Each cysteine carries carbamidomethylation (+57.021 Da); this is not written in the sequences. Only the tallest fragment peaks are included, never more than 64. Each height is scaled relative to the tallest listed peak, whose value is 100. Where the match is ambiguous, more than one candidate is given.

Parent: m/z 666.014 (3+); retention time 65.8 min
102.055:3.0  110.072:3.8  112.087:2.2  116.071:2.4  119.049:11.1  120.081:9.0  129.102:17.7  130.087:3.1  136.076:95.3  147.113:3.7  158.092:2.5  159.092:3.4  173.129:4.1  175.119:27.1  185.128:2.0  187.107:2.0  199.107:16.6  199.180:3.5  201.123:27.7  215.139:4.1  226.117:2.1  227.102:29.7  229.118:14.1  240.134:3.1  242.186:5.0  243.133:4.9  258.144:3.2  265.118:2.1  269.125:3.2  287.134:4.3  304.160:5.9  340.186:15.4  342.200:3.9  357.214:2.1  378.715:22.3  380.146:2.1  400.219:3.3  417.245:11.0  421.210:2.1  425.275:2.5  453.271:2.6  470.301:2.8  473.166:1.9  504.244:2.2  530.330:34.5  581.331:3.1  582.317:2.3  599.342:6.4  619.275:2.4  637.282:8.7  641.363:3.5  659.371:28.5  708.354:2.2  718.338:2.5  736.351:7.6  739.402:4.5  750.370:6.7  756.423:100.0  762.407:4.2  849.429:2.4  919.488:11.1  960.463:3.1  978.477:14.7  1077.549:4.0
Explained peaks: {"102.055": "imm. E", "112.087": "imm. R-NH3", "136.076": "imm. Y", "158.092": "y1-NH3", "175.119": "y1", "199.107": "int PE-CO", "201.123": "a2", "215.139": "int EI-CO", "227.102": "int PE", "229.118": "b2", "240.134": "int KE-H2O", "242.186": "int IK", "243.133": "int EI", "258.144": "int KE", "265.118": "int YT", "287.134": "y2-NH3", "304.160": "y2", "340.186": "int PEI", "342.200": "b3", "378.715": "y6 2+", "380.146": "int YTD", "400.219": "y3-NH3", "417.245": "y3", "421.210": "int KEY", "453.271": "b4-NH3", "470.301": "b4", "530.330": "y4", "581.331": "b5-H2O", "582.317": "b5-NH3", "599.342": "b5", "641.363": "y5-H2O", "659.371": "y5", "739.402": "y6-NH3", "756.423": "y6", "762.407": "b6", "919.488": "y7", "960.463": "b8-H2O", "978.477": "b8", "1077.549": "b9"}
Interpretation: DIIKEYTDVYPEIIER
Estimated probability: 99%
Other candidates: none
Modifications: none | Share of listed intensity explained: 83% | Bond coverage: 13 of 15 | Protein match: Melanoma-associated antigen D2 (MAGED2, Q9UNF1) | Protein's organism: Homo sapiens | Neutral mass: 1995.020 Da | Stretches of unproven order: D1-I2, T7-D8

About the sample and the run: Source species: Homo sapiens. Shotgun proteomics response profiling of colon carcinoma cell lines treated with anticancer metallodrugs, to infer global mechanisms of action. This dataset holds the cytoplasmic protein fraction of SW480 cells treated with the ruthenium drug KP1339. Experimental condition: strain: SW480; material: cells; health: colon carcinoma; treatment: KP1339; extract: cytoplasmic fraction; method: Q Exactive shotgun proteomics. The protease here was trypsin. The spectra were recorded with HCD fragmentation.